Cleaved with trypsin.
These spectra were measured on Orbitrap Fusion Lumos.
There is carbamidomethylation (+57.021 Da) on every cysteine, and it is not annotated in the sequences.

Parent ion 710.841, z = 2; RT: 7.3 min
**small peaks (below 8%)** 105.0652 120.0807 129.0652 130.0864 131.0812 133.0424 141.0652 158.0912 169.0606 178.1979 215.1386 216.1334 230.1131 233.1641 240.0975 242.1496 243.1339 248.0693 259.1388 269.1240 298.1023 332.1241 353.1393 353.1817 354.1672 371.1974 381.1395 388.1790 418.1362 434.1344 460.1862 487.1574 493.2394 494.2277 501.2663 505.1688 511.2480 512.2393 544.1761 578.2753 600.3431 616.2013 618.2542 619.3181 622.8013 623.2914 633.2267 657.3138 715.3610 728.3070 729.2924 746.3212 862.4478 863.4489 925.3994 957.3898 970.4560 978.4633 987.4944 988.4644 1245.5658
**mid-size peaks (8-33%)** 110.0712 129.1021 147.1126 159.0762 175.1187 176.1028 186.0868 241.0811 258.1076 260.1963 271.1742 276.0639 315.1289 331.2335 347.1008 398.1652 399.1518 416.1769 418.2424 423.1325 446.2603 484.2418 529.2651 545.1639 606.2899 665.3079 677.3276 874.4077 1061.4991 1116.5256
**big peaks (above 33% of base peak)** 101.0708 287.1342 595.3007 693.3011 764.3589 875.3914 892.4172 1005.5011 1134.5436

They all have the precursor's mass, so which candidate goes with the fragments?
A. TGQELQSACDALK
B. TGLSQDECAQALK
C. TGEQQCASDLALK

The answer is A, TGQELQSACDALK. How many b and y ions does each candidate match? 15 for A, 4 for B and 6 for C.

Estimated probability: 0.99
Peak labels: 101.0708: imm Q; 129.1021: y1-H2O; 130.0864: y1-NH3; 131.0812: a2; 133.0424: imm C(cam); 141.0652: b2-H2O; 147.1126: y1; 158.0912: internal GQ-CO; 159.0762: b2; 186.0868: internal GQ; 215.1386: internal EL-CO; 230.1131: internal QE-CO; 240.0975: internal QE-H2O; 242.1496: internal LQ; 243.1339: internal EL; 248.0693: internal CD-CO; 258.1076: internal QE; 259.1388: a3; 260.1963: y2; 269.1240: b3-H2O; 276.0639: internal CD; 287.1342: b3; 315.1289: internal GQE; 331.2335: y3; 347.1008: internal ACD; 388.1790: a4; 398.1652: b4-H2O; 399.1518: b4-NH3; 416.1769: b4; 418.1362: internal ACDA; 434.1344: internal SACD; 446.2603: y4; 460.1862: internal CDAL; 501.2663: a5; 511.2480: b5-H2O; 512.2393: b5-NH3; 529.2651: b5; 606.2899: y5; 622.8013: y11-H2O 2+; 623.2914: y11-NH3 2+; 657.3138: b6; 677.3276: y6; 764.3589: y7; 874.4077: y8-H2O; 875.3914: y8-NH3; 892.4172: y8; 987.4944: y9-H2O; 1005.5011: y9; 1116.5256: y10-H2O; 1134.5436: y10; 1245.5658: y11-NH3